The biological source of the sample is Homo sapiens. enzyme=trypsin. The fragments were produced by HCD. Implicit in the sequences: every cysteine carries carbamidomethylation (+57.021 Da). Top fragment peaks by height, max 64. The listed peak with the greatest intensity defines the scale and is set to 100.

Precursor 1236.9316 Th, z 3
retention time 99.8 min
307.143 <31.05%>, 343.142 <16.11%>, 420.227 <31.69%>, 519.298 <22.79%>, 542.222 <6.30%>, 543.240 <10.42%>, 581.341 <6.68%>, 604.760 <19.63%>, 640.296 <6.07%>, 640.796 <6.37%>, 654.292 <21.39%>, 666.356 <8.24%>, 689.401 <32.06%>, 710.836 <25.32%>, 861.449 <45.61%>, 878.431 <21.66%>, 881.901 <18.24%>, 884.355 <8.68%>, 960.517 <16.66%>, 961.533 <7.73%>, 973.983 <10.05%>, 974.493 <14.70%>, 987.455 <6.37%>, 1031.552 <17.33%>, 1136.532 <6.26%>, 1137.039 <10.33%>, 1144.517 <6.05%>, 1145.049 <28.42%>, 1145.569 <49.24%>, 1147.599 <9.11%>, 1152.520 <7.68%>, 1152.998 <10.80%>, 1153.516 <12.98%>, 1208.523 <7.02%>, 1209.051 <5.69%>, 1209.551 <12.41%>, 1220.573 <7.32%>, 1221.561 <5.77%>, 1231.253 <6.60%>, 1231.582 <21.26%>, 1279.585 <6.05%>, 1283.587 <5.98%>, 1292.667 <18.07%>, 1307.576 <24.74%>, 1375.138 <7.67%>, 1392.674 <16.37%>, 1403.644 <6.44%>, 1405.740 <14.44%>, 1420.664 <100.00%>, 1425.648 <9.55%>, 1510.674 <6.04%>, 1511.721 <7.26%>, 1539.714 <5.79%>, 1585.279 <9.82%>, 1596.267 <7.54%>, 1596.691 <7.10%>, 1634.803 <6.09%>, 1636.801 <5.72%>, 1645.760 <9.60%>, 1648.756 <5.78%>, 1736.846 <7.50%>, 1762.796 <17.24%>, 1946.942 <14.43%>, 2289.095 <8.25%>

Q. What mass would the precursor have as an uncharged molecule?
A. 3707.773 Da, which is the difference m/z − 1.00728 multiplied by 3.

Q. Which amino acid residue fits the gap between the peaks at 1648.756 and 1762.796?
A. They sit 114.040 apart, and that matches asparagine (N) (residue mass 114.043).

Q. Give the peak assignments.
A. 307.143 is y2 +CK, 420.227 is y3 +L, 519.298 is y4 +V, 689.401 is y6 +GI, 861.449 is y8 +GD, 960.517 is y9 +V, 1031.552 is y10 +A, 1292.667 is y12 +FN, 1405.740 is y13 +L, 1634.803 is y15 +ND, 1946.942 is y18 +PNT, 973.983 is y18++, 2289.095 is y21 +PMN, 1145.049 is y21++, 543.240 is b5, 640.296 is b6 +P, 1208.523 is b10, 604.760 is b10++, 1307.576 is b11 +V, 654.292 is b11++, 1420.664 is b12 +I, 710.836 is b12++, 1648.756 is b14 +PM, 1762.796 is b15 +N, 881.901 is b15++, 987.455 is b17++ +PN, 1152.520 is b20++ +TND, 1209.051 is b21++ +L, 1375.138 is b24++ +FNA, 1510.674 is b27++ +VGD, 1136.532 is y21-NH3++, 1403.644 is b12-NH3, 1279.585 is a11, 1392.674 is a12, 1231.253 is p-NH3+++, 343.142 is int. PMN, 542.222 is int. PNTND, 974.493 is y18++ iso1, 1137.039 is y21-NH3++ iso1, 1209.551 is b21++ iso1, 1231.582 is p-NH3+++ iso1

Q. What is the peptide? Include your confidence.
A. ALENDPDCRHVIPMNPNTNDLFNAVGDGIVLCK
Match confidence: very high